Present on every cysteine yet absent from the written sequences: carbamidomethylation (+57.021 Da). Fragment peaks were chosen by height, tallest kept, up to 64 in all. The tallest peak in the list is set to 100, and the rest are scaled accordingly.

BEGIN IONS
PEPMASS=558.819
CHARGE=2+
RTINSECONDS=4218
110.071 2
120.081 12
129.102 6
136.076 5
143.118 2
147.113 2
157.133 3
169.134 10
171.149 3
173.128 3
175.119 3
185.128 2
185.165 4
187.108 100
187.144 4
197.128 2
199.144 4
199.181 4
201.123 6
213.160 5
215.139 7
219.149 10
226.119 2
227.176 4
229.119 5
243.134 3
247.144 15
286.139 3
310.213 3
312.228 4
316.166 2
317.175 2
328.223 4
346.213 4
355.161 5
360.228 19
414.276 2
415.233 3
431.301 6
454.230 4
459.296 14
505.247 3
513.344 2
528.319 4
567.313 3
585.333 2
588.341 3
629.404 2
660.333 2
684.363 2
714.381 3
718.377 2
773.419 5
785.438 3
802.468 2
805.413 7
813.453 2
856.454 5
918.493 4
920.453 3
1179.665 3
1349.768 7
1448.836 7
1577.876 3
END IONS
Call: FVLVVEGSVPA (confidence 50%)
Measured neutral mass: 1115.623 Da
Assigned peaks: imm(F) at 120.081; int(VP-28) at 169.134; int(VV-28) at 171.149; int(VL-28) at 185.165; y2 at 187.108; int(VP) at 197.128; int(VV) at 199.144; int(VE-28) at 201.123; int(VL) at 213.160; a2 at 219.149; int(VE) at 229.119; b2 at 247.144; int(VEG) at 286.139; int(VLV) at 312.228; b3 at 360.228; a4 at 431.301; b4 at 459.296; b8-18 at 813.453

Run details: Protein digestion was performed with trypsin. The mass spectrometer was Orbitrap Exploris 480.